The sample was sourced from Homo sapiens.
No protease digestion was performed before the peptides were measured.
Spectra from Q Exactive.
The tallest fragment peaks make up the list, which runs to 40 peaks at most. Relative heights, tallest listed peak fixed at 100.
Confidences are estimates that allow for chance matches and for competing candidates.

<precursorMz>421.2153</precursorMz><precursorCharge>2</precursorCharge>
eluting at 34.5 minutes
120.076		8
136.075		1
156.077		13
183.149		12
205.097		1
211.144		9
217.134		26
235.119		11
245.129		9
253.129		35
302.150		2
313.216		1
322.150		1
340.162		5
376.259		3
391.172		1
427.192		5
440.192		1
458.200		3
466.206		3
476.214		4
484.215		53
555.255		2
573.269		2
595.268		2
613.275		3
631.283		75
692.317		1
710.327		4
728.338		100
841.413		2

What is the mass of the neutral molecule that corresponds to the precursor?
Applying (m/z − 1.00728) × 2 yields 840.416 Da.

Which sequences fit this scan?
  LPFGSSPH [firm]

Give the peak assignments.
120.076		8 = unassigned
136.075		1 = unassigned
156.077		13 = y(1)
183.149		12 = a(2)
205.097		1 = y(4)-18(2+)
211.144		9 = b(2)
217.134		26 = int(PF-28)
235.119		11 = y(2)-18
245.129		9 = int(PF)
253.129		35 = y(2)
302.150		2 = int(PFG)
313.216		1 = unassigned
322.150		1 = y(3)-18
340.162		5 = y(3)
376.259		3 = unassigned
391.172		1 = unassigned
427.192		5 = y(4)
440.192		1 = unassigned
458.200		3 = unassigned
466.206		3 = y(5)-18
476.214		4 = int(PFGSS)
484.215		53 = y(5)
555.255		2 = unassigned
573.269		2 = int(PFGSSP)
595.268		2 = unassigned
613.275		3 = y(6)-18
631.283		75 = y(6)
692.317		1 = unassigned
710.327		4 = y(7)-18
728.338		100 = y(7)
841.413		2 = unassigned

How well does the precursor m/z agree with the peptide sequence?
Calculation gives m/z 421.2138, hence an error of +3.6 ppm.

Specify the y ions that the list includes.
y1, y2, y3, y4, y5, y6 and y7.